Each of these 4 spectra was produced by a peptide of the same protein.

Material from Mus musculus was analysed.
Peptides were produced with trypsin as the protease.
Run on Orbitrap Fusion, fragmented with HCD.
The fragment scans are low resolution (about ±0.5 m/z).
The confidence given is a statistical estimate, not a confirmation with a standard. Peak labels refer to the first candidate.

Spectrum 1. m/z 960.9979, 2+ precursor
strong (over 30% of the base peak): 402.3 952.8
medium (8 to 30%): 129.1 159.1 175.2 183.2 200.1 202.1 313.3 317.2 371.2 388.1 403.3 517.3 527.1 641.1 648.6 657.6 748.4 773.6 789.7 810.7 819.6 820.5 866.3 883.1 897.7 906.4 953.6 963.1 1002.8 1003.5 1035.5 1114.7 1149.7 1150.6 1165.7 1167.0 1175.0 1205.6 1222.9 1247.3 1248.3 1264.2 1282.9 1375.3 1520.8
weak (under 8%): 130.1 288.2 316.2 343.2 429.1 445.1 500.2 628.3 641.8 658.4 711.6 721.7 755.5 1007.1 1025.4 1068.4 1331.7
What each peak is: 175.2 y1; 288.2 y2; 402.3 y3; 517.3 y4; 527.1 y8++; 200.1 b2; 313.3 b3; 500.2 y4-NH3; 628.3 y5-H2O; 1035.5 y8-NH3; 183.2 b2-NH3; 641.1 y10++ or b6; 403.3 y3 isotope
Suggested sequence: AQLQAEVEHLREDNLR
Assignment confidence: 99%

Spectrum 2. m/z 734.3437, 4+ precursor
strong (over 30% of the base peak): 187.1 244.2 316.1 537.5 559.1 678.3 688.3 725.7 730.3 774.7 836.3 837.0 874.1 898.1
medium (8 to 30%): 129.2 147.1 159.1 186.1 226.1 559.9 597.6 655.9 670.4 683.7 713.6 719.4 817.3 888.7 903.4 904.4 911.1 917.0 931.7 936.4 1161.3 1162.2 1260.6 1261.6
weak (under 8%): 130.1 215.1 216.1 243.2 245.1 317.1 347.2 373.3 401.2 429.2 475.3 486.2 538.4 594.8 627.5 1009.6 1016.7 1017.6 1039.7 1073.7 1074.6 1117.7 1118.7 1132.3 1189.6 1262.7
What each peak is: 147.1 y1; 244.2 y2; 347.2 y3; 1073.7 y9; 537.5 y9++; 594.8 y10++; 559.1 y14+++; 597.6 y15+++; 678.3 y17+++; 1117.7 y19++; 1161.3 y20++; 774.7 y20+++; 817.3 y21+++; 836.3 y22+++; 917.0 y24+++; 187.1 b2; 316.1 b3; 429.2 b4; 486.2 b5; 903.4 b9; 1260.6 b12; 688.3 b13++; 931.7 b17++; 898.1 b24+++; 129.2 y1-H2O; 226.1 y2-H2O; 401.2 a4; 874.1 b16++ or y23+++; 159.1 imm W
Suggested sequence: GEELGKSSDLEDNRSEDSVRPWTCPK
Assignment confidence: 99%

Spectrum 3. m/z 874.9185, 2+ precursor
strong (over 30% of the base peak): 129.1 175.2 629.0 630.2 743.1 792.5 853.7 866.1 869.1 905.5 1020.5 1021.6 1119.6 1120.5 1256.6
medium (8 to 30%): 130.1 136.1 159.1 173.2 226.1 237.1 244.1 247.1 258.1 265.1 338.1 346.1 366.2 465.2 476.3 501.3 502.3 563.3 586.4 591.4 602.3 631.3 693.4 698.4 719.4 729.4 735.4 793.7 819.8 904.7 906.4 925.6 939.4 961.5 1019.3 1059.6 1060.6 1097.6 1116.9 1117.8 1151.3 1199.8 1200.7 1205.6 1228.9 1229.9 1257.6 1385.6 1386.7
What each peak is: 175.2 y1; 338.1 y2; 501.3 y3; 735.4 y5; 792.5 y6; 905.5 y7; 1020.5 y8; 1119.6 y9; 1256.6 y10; 629.0 y10++; 1385.6 y11; 693.4 y11++; 743.1 y12++; 265.1 b2; 729.4 b6; 247.1 b2-H2O; 346.1 b3-H2O; 939.4 b8-H2O; 237.1 a2; 465.2 a4; 602.3 a5; 866.1 prec-H2O++; 793.7 y6 isotope; 906.4 y7 isotope; 1021.6 y8 isotope; 1120.5 y9 isotope; 1257.6 y10 isotope; 1386.7 y11 isotope
Suggested sequence: YTVEHVDLGAYYYR
Assignment confidence: 99%

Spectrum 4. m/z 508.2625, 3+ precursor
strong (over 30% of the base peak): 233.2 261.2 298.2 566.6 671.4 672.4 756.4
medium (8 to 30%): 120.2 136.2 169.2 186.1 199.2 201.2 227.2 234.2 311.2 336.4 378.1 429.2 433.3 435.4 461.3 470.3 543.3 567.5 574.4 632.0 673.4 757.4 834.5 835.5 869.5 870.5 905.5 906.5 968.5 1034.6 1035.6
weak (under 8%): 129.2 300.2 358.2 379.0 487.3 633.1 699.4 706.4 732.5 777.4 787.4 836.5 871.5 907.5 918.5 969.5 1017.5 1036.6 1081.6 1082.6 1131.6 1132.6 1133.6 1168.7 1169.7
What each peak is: 487.3 y4; 574.4 y5; 671.4 y6; 834.5 y7; 905.5 y8; 1034.6 y9; 1131.6 y10; 566.6 y10++; 378.1 y10+++; 632.0 y11++; 261.2 b2; 129.2 y1-H2O; 470.3 y4-NH3; 233.2 a2; 461.3 a4; 336.4 y6++ or b6-H2O++; 136.2 imm Y; 672.4 y6 isotope; 835.5 y7 isotope; 906.5 y8 isotope; 1035.6 y9 isotope; 1132.6 y10 isotope
Suggested sequence: FLMPEAYPSSPRK
Assignment confidence: 99%

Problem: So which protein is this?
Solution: Signal-induced proliferation-associated 1-like protein 1 (Sipa1l1, Q8C0T5).